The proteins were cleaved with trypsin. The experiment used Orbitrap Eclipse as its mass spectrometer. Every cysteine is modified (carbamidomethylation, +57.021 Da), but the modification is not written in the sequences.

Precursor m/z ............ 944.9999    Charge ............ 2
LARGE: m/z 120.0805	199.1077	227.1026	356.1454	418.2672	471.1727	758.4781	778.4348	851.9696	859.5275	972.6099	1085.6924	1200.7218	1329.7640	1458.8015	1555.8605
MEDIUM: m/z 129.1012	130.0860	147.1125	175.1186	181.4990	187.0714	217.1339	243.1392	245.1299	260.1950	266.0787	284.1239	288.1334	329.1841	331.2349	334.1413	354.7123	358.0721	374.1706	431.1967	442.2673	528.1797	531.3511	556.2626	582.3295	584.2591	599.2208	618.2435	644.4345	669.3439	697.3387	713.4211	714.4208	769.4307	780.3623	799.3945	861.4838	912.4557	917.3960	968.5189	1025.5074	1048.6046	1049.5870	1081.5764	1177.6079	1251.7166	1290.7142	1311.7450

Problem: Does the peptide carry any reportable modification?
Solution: No, none.

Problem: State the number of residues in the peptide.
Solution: The peptide has 17 residues.

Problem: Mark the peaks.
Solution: 120.0805: imm F, 129.1012: y1-H2O, 130.0860: y1-NH3, 147.1125: y1, 187.0714: b2, 199.1077: PE-CO internal, 217.1339: FP-CO internal, 227.1026: PE internal, 245.1299: FP internal, 260.1950: y2, 329.1841: LTN internal, 331.2349: y3, 334.1413: b3, 356.1454: PEE internal, 374.1706: FPE internal, 418.2672: y4, 431.1967: b4, 442.2673: LLTN internal, 471.1727: PEED internal, 531.3511: y5, 584.2591: PEEDL internal, 644.4345: y6, 697.3387: PEEDLL internal, 758.4781: y7, 769.4307: y14-H2O(2+), 778.4348: y14(2+), 851.9696: y15(2+), 859.5275: y8, 917.3960: b8, 972.6099: y9, 1085.6924: y10, 1200.7218: y11, 1311.7450: y12-H2O, 1329.7640: y12, 1458.8015: y13, 1555.8605: y14

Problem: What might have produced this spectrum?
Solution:
* ADFPEEDLLTNLLSAIK (high)

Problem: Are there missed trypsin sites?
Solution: Zero.